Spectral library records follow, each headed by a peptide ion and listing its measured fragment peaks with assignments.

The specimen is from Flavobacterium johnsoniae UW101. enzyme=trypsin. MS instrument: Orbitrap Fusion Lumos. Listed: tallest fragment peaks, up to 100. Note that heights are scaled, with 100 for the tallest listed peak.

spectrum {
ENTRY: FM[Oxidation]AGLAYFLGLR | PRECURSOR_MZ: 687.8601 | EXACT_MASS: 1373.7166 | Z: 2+
- 120.080, 13% imm(F)
- 126.549, 2%
- 129.101, 9%
- 134.782, 3%
- 136.075, 3% imm(Y)
- 146.095, 7%
- 147.112, 4%
- 156.685, 3%
- 158.091, 6% y(1)-NH3
- 161.783, 3%
- 169.133, 3%
- 170.859, 3%
- 171.112, 3%
- 173.127, 3%
- 175.110, 6%
- 175.118, 100% y(1)
- 178.219, 6%
- 197.127, 9%
- 201.122, 5%
- 203.117, 6%
- 214.085, 24%
- 227.176, 4%
- 227.230, 3%
- 228.132, 3%
- 229.117, 6%
- 229.129, 3%
- 231.111, 4% b(2)-CH4SO
- 240.945, 4%
- 255.629, 4%
- 259.179, 68%
- 261.157, 4%
- 273.117, 15%
- 287.174, 91%
- 290.144, 9%
- 295.110, 5% b(2)
- 313.129, 4%
- 344.881, 4%
- 368.192, 4%
- 386.201, 33%
- 400.258, 14%
- 403.228, 5%
- 422.165, 4%
- 455.229, 4%
- 457.844, 4%
- 472.381, 4%
- 515.284, 10%
- 550.294, 14%
- 605.375, 6% y(5)
- 646.351, 5%
- 647.858, 4%
- 671.385, 10%
- 672.369, 10%
- 732.255, 4%
- 768.435, 5% y(6)
- 839.472, 11% y(7)
- 840.374, 4%
- 1009.579, 9% y(9)
- 1043.545, 5%
- 1044.543, 5%
- 1080.610, 20% y(10)
}
Reliability: secure

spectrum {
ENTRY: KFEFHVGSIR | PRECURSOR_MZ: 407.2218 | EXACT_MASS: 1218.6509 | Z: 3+
- 111.074, 6%
- 115.649, 5%
- 117.357, 5%
- 118.408, 5%
- 120.080, 35% imm(F)
- 126.392, 5%
- 129.101, 26%
- 133.546, 7%
- 136.075, 7%
- 142.944, 5%
- 143.216, 6%
- 175.118, 26% y(1)
- 178.219, 7%
- 209.138, 7% internal HV-CO
- 231.148, 12%
- 237.134, 8% internal HV
- 249.123, 15% internal FE-CO
- 257.139, 13% internal FH-CO
- 271.175, 10% y(2)-NH3
- 276.086, 7%
- 277.117, 20% internal FE
- 285.134, 15% internal FH
- 285.794, 8%
- 293.793, 9%
- 322.661, 13%
- 334.615, 8%
- 334.694, 25% y(6)(2+)
- 388.183, 8% b(3)-NH3
- 432.254, 100% y(4)
- 444.234, 10%
- 449.085, 9%
- 509.925, 8%
- 528.268, 8%
- 531.322, 73% y(5)
- 531.367, 12%
- 533.250, 9%
- 535.251, 9% b(4)-NH3
- 637.917, 8%
- 668.380, 30% y(6)
- 815.450, 13% y(7)
- 944.492, 9% y(8)
- 1045.802, 10%
}
Reliability: secure

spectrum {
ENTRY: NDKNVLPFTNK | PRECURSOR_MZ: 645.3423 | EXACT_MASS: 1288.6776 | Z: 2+
- 120.080, 2% imm(F)
- 129.101, 61% y(1)-H2O
- 130.085, 6% y(1)-NH3
- 136.075, 2%
- 147.112, 10% y(1)
- 183.148, 2%
- 184.071, 3%
- 185.055, 2%
- 186.123, 5% internal NV-CO
- 198.123, 3%
- 202.081, 5% a(2)
- 208.107, 6%
- 209.091, 7%
- 214.117, 7% internal NV
- 216.097, 2% internal TN
- 217.132, 7% internal PF-CO
- 226.117, 22%
- 230.076, 7% b(2)
- 243.144, 5% y(2)-H2O
- 244.128, 13% y(2)-NH3
- 245.127, 10% internal PF
- 254.112, 8%
- 261.154, 24% y(2)
- 296.123, 2%
- 306.107, 2%
- 323.134, 8%
- 324.117, 3%
- 327.165, 3%
- 327.201, 6% internal NVL
- 328.164, 7% internal PFT-H2O
- 340.160, 6% b(3)-H2O
- 341.143, 9% b(3)-NH3
- 342.211, 2% internal KNV
- 344.191, 4% y(3)-H2O
- 345.175, 5% y(3)-NH3
- 346.174, 10% internal PFT
- 358.170, 9% b(3)
- 362.201, 26% y(3)
- 368.154, 2%
- 410.273, 2%
- 427.300, 2%
- 437.175, 3%
- 438.160, 3%
- 438.268, 2%
- 442.206, 3%
- 443.190, 3%
- 454.202, 7% b(4)-H2O
- 455.186, 15% b(4)-NH3
- 455.295, 5% internal KNVL
- 457.237, 2% internal DKNV
- 459.258, 2% internal LPFT
- 460.216, 9% internal PFTN
- 461.201, 6%
- 471.253, 2%
- 472.212, 15% b(4)
- 478.227, 3%
- 491.259, 2% y(4)-H2O
- 509.269, 9% y(4)
- 522.295, 2% y(9)-NH3(2+)
- 526.260, 3%
- 530.807, 6% y(9)(2+)
- 536.243, 2%
- 537.226, 2%
- 543.284, 5% a(5)
- 554.254, 6% b(5)-NH3
- 568.269, 1%
- 570.315, 2%
- 571.281, 18% b(5)
- 573.296, 2%
- 580.305, 3%
- 585.295, 3%
- 588.312, 13% y(5)-H2O
- 589.296, 11% y(5)-NH3
- 606.320, 100% y(5)
- 622.317, 2%
- 636.829, 4% parent-NH3(2+)
- 639.342, 4%
- 649.327, 2%
- 650.314, 3%
- 656.368, 4% a(6)
- 666.353, 2% b(6)-H2O
- 667.337, 8% b(6)-NH3
- 684.363, 16% b(6)
- 701.393, 5% y(6)-H2O
- 702.385, 4%
- 719.403, 33% y(6)
- 729.387, 2%
- 800.462, 1% y(7)-H2O
- 801.457, 2%
- 814.378, 2%
- 815.391, 2%
- 818.471, 15% y(7)
- 828.450, 1%
- 911.458, 2% b(8)-NH3
- 915.490, 4% y(8)-NH3
- 916.481, 2%
- 928.480, 2% b(8)
- 932.511, 24% y(8)
- 1060.607, 5% y(9)
- 1076.507, 2%
}
Reliability: secure

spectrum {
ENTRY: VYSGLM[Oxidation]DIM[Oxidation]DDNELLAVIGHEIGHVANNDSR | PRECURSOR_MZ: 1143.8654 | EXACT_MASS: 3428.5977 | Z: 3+
- 171.112, 5% internal GL
- 175.118, 8% y(1)
- 180.101, 6%
- 195.086, 5% internal GH
- 213.086, 8%
- 235.143, 37% a(2)
- 251.101, 6% internal YS
- 258.143, 27% internal SGL
- 261.125, 8% internal LM[Oxidation]
- 262.149, 85% y(2)
- 263.068, 21% internal M[Oxidation]D
- 263.137, 18% b(2)
- 290.112, 8% internal YSG-H2O
- 303.206, 7%
- 308.123, 6% internal YSG
- 312.154, 6%
- 318.147, 7% internal GLM[Oxidation]
- 324.128, 8% internal GHE
- 348.156, 6%
- 359.118, 7% internal DNE
- 376.151, 24% internal LM[Oxidation]D
- 376.180, 5%
- 389.180, 10% b(4)-H2O
- 393.211, 13%
- 405.178, 16% internal SGLM[Oxidation]
- 418.231, 5%
- 421.205, 6% internal YSGL
- 433.172, 12% internal GLM[Oxidation]D
- 437.213, 11% internal IGHE
- 456.207, 4%
- 474.143, 5% internal DDNE
- 474.198, 7%
- 491.219, 6% y(4)
- 492.279, 8% a(5)
- 502.194, 7%
- 504.244, 5%
- 520.205, 20%
- 520.271, 5% b(5)
- 536.277, 5%
- 541.297, 5%
- 587.229, 5%
- 587.281, 5%
- 588.230, 6% y(5)-NH3
- 603.304, 5%
- 605.260, 13% y(5)
- 607.316, 8%
- 615.275, 6%
- 621.181, 10%
- 674.818, 12% y(12)(2+)
- 676.297, 44% y(6)
- 700.318, 6%
- 703.330, 18% y(13)(2+)
- 759.869, 20% y(14)(2+)
- 764.322, 5% b(7)-H2O
- 775.365, 27% y(7)
- 782.333, 8% b(7)
- 796.355, 5%
- 809.402, 7% y(15)(2+)
- 844.922, 14% y(16)(2+)
- 849.286, 5%
- 854.375, 5%
- 901.464, 14% y(17)(2+)
- 912.422, 31% y(8)
- 918.381, 5%
- 952.424, 5% y(9)-NH3
- 958.005, 14% y(18)(2+)
- 969.445, 69% y(9)
- 1013.521, 6% y(19)-H2O(2+)
- 1022.525, 6% y(19)(2+)
- 1065.504, 6% y(10)-NH3
- 1079.546, 16% y(20)(2+)
- 1082.527, 58% y(10)
- 1137.058, 9% y(21)(2+)
- 1137.553, 14% y(21)(2+)+i
- 1177.558, 5%
- 1187.060, 5%
- 1193.557, 5% y(11)-H2O
- 1194.568, 16% y(22)(2+)
- 1211.567, 44% y(11)
- 1236.093, 13% y(23)-CH4SO(2+)
- 1257.593, 9%
- 1268.088, 7% y(23)(2+)
- 1268.591, 15% y(23)(2+)+i
- 1271.609, 5%
- 1292.632, 7% y(24)-CH4SO(2+)
- 1324.624, 6% y(24)(2+)
- 1342.636, 6%
- 1348.625, 34% y(12)
- 1382.645, 5%
- 1388.622, 15% y(13)-NH3
- 1389.647, 6%
- 1392.167, 5%
- 1405.647, 100% y(13)
- 1424.157, 6%
- 1501.705, 8% y(14)-NH3
- 1518.731, 55% y(14)
- 1617.794, 26% y(15)
- 1672.819, 5%
- 1688.829, 26% y(16)
- 1801.915, 13% y(17)
}
Reliability: secure